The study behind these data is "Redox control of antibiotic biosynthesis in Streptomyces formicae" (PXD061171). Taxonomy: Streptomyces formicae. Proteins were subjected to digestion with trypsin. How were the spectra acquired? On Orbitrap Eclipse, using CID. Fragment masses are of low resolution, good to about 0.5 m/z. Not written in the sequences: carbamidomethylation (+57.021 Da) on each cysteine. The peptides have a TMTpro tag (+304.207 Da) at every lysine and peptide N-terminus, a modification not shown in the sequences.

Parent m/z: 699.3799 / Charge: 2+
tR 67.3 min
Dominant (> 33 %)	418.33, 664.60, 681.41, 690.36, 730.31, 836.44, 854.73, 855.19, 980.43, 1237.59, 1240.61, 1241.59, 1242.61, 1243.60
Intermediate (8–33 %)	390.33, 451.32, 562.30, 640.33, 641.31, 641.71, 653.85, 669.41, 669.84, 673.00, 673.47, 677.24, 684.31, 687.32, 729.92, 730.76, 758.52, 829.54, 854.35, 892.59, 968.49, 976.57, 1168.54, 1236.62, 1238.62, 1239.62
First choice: LGSPVAFCSR 99%
Formula: C55[13C]7H101N15[15N]2O17S
Theoretical neutral mass: 1396.7458 Da
Matched intensity: 25%
Cleavages seen: 5 of 9
Taxon: Streptomyces formicae
Neutral mass: 1396.745 Da
Residues the ladder does not order: G2-S3, P4-V5, C8-R10
Interpreted peaks: 390.33 is a1; 418.33 is b1; 562.30 is b3; 640.33 is y5; 690.36 is prec-H2O²⁺; 758.52 is b5; 829.54 is b6; 836.44 is y7; 976.57 is b7; 980.43 is y9